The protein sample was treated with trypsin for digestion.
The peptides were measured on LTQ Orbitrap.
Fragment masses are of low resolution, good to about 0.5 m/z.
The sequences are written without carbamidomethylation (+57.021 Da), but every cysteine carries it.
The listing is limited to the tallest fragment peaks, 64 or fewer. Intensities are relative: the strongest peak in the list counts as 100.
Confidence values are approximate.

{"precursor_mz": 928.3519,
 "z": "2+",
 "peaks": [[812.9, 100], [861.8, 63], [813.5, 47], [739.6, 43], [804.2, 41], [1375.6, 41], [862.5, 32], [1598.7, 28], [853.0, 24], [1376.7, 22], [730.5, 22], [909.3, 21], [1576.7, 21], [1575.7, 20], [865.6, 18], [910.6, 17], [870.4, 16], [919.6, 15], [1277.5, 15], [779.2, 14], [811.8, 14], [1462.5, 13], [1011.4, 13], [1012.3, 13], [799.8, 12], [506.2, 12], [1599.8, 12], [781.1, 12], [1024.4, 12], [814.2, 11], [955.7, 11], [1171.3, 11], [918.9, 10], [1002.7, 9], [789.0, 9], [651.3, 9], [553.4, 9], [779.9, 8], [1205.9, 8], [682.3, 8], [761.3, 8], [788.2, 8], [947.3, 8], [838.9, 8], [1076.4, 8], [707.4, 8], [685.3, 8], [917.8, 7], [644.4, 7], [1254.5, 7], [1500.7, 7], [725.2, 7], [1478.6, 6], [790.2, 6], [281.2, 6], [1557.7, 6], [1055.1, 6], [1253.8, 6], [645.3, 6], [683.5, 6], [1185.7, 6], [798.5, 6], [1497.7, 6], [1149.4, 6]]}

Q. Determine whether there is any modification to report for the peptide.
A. Yes, modified as follows: phosphorylation on S4 and oxidation on M9.

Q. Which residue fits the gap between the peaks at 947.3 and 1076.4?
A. Gap: 129.1 | Match: glutamate (E) | Residue mass: 129.0

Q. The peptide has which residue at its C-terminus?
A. Aspartate, symbol D.

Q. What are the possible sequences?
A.
* KEPS(+79.97)EEEDM(+15.99)GFSLFD	0.99

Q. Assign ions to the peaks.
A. 281.2 (y2), 685.3 (y6), 947.3 (y8), 1076.4 (y9), 1598.7 (y13), 651.3 (b5), 909.3 (b7), 1024.4 (b8), 1171.3 (b9), 1375.6 (b11), 1462.5 (b12), 1575.7 (b13), 861.8 (b14²⁺), 1500.7 (y13-H3PO4), 553.4 (b5-H3PO4), 682.3 (b6-H3PO4), 1277.5 (b11-H3PO4), 1557.7 (b13-H2O), 739.6 (b13-H3PO4²⁺), 812.9 (b14-H3PO4²⁺), 919.6 (p-H2O²⁺), 1376.7 (b11 13C), 1576.7 (b13 13C), 1599.8 (y13 13C)

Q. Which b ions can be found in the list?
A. b5, b7, b8, b9, b11, b12, b13 and b14.

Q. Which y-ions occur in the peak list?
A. y2, y6, y8, y9 and y13.